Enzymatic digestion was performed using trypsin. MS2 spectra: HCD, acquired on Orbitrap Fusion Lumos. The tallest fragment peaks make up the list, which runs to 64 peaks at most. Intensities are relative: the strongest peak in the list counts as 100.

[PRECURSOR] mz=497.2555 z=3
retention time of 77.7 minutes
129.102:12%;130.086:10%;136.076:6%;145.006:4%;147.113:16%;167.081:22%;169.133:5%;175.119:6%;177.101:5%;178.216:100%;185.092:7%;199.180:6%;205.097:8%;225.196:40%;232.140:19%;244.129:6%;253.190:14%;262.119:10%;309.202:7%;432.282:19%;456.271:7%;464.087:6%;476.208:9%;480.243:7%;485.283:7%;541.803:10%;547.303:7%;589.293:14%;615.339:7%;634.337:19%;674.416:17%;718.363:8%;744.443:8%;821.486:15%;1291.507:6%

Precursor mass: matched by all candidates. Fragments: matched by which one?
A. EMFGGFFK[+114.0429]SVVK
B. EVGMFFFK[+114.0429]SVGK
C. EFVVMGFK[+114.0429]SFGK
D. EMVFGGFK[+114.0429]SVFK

The answer is A, EMFGGFFK[+114.0429]SVVK. Matched ions (b and y): 6 for A, 1 for B, 1 for C and 2 for D.

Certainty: firm
Ion assignments:
mz,ion
147.113,y1
432.282,y4
674.416,y5
821.486,y6
541.803,y9++
615.339,y10++
129.102,y1-H2O
130.086,y1-NH3
262.119,internal FGG